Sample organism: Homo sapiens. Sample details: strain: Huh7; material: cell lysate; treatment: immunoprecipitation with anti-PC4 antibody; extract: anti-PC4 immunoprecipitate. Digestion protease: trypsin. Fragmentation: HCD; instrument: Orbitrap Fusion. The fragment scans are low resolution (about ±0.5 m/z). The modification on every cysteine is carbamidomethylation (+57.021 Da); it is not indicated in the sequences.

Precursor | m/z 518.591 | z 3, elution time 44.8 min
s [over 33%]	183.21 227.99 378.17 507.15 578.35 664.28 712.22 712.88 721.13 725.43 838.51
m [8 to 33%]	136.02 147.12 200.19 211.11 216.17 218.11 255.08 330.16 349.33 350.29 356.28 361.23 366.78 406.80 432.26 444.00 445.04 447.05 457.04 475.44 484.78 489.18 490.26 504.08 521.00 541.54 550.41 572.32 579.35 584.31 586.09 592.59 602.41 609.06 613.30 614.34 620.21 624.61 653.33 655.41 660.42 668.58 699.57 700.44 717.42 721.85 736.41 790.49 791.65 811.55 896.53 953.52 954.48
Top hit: LNTGSKDLFAECAK
Reliability: confident, 99%
Not ruled out: nothing close
Molecular formula: C66H108N18O23S; Calculated mass: 1552.7555 Da; Explained intensity: 44%; Backbone bonds with an ion: 12 of 13; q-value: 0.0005; Protein: General transcription factor IIH subunit 1 (GTF2H1, P32780); Position in protein: 235-248; Taxon: Homo sapiens; Order taken from the database: G4-S5
Explained peaks: 147.12 [y1+] | 218.11 [y2+] | 378.17 [y3+] | 507.15 [y4+] | 578.35 [y5+] | 725.43 [y6+] | 838.51 [y7+] | 953.52 [y8+] | 541.54 [y9++] | 613.30 [y11++] | 664.28 [y12++] | 721.13 [y13++] | 490.26 [y4-NH3+] | 811.55 [b8-H2O+] | 200.19 [a2+ or y2-H2O+] | 361.23 [y3-NH3+ or y9+++] | 579.35 [y5+ isotope] | 954.48 [y8+ isotope]